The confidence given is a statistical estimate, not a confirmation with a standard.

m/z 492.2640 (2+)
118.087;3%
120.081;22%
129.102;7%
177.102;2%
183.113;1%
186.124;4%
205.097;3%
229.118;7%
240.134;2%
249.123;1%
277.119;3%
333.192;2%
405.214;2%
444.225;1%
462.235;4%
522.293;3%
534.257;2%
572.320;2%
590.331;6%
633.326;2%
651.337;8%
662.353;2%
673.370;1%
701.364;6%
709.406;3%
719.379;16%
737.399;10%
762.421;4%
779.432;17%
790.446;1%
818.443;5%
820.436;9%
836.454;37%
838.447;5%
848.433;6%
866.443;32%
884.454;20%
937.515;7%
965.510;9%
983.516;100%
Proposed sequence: FGKEKFEV, 0.99
Modifications: none | Theoretical neutral mass: 982.5124 Da | Mass error: +1.1 ppm | Share of listed intensity explained: 77% | Bonds covered: 7 of 7 | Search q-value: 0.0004 | Protein match: Deoxyuridine 5'-triphosphate nucleotidohydrolase, mitochondrial (DUT, P33316) | Position in protein: 204-211
Ions assigned:
mz,ion
118.087,y1+
120.081,F immonium
177.102,a2+
186.124,int(GK)
205.097,b2+
229.118,y2-H2O+
249.123,int(FE-CO)
277.119,int(FE)
333.192,b3+
405.214,int(EKF)
444.225,b4-H2O+
462.235,b4+
522.293,y4+
534.257,int(EKFE)
572.320,b5-H2O+
590.331,b5+
633.326,y5-H2O+
651.337,y5+
709.406,a6+
737.399,b6+
779.432,y6+
818.443,y7-H2O+
836.454,y7+
838.447,a7+
848.433,b7-H2O+
866.443,b7+
983.516,parent+

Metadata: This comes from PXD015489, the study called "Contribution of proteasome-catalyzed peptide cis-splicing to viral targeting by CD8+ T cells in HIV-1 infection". The sample material stems from Homo sapiens. Experimental condition: strain: C8166; material: T cell line cells; treatment: uninfected; extract: HLA class I-bound peptides (W6/32 immunoprecipitation). The samples were not digested with a protease. The mass spectrometer was Orbitrap Fusion Lumos.